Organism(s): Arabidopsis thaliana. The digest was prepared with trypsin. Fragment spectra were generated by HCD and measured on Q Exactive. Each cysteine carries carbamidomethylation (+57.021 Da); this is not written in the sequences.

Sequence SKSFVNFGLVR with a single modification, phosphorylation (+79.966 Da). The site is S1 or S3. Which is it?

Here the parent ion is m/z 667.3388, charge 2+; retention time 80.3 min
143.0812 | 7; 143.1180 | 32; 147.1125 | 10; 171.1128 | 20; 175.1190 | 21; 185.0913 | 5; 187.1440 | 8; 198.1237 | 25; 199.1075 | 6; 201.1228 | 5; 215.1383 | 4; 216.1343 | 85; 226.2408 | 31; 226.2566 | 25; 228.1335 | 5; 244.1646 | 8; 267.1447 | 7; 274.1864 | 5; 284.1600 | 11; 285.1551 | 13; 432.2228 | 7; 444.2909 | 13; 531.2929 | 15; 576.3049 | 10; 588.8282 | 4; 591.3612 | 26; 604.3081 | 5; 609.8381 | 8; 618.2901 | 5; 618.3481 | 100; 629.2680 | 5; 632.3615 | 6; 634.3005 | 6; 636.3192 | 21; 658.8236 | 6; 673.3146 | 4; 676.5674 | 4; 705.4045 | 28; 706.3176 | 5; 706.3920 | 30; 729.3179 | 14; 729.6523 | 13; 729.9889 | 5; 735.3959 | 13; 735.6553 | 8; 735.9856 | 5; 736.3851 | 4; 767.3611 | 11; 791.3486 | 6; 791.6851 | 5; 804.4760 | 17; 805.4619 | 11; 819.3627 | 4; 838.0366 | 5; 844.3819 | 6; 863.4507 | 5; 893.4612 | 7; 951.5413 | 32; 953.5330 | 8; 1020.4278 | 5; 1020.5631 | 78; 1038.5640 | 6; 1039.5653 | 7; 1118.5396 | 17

For b2 at 216.1343 and y9 at 1118.5396, S3 gives a match and placement on S1 gives none. The location is S3: SKS[Phospho]FVNFGLVR.

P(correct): 99%
Annotation: p-H3PO4^2 at 618.35, b2 at 216.13, y9-H3PO4 at 1020.56, int GL-CO at 143.12, y8 at 951.54, y6 at 705.40, y5 at 591.36, b2-H2O at 198.12, y1 at 175.12, int GL at 171.11, y7 at 804.48, y9 at 1118.54, b5-H3PO4 at 531.29, b3-H3PO4 at 285.16, y4 at 444.29, b4-H3PO4 at 432.22, b2-NH3 at 199.11, p-NH3^2 at 658.82, b5 at 629.27, y2 at 274.19